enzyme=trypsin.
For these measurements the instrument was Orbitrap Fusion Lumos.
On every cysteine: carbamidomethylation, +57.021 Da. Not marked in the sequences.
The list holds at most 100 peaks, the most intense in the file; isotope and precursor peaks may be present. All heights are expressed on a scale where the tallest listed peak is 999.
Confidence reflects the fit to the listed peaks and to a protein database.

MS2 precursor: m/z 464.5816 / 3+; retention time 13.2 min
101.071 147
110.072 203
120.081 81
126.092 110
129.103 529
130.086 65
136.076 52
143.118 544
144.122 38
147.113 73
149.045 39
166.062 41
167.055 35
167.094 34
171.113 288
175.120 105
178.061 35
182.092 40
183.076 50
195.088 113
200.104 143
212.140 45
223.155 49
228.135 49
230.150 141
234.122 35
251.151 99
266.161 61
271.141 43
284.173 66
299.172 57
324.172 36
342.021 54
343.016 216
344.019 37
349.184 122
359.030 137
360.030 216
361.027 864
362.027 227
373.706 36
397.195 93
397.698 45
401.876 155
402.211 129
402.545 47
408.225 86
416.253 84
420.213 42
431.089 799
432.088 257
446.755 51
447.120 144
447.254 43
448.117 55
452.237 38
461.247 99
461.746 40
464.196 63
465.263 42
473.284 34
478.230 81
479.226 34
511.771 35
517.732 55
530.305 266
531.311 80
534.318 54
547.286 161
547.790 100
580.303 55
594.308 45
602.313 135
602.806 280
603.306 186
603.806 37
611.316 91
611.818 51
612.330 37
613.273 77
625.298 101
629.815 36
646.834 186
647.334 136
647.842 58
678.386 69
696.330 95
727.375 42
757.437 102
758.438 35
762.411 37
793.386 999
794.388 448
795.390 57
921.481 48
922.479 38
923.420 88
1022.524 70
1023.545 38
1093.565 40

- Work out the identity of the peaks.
  175.12 (y1) | 349.18 (y3) | 478.23 (y4) | 625.30 (y5) | 696.33 (y6) | 793.39 (y7) | 397.20 (y7++) | 921.48 (y8) | 461.25 (y8++) | 1022.52 (y9) | 511.77 (y9++) | 1093.57 (y10) | 547.29 (y10++) | 611.32 (y11++) | 646.83 (y12++) | 171.11 (b2) | 299.17 (b3) | 452.24 (y8-H2O++) | 602.31 (y11-H2O++) | 602.81 (y11-NH3++) | 678.39 (b7-H2O) | 143.12 (a2) | 271.14 (AQA internal) | 101.07 (Q immonium) | 120.08 (F immonium) | 144.12 (a2 M+1) | 397.70 (y7++ M+1) | 461.75 (y8++ M+1) | 547.79 (y10++ M+1) | 603.31 (y11-NH3++ M+1) | 603.81 (y11-NH3++ M+2) | 611.82 (y11++ M+1) | 647.33 (y12++ M+1) | 794.39 (y7 M+1) | 795.39 (y7 M+2) | 922.48 (y8 M+1)

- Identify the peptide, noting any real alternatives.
  1. VAQATKPAFESSR (confidence 99%)

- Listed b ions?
  b2 and b3.

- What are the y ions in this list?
  y1, y3, y4, y5, y6, y7, y8, y9, y10, y11 and y12.

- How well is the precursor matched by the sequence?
  The calculated m/z equals 464.5808; accordingly, the error equals +1.8 ppm.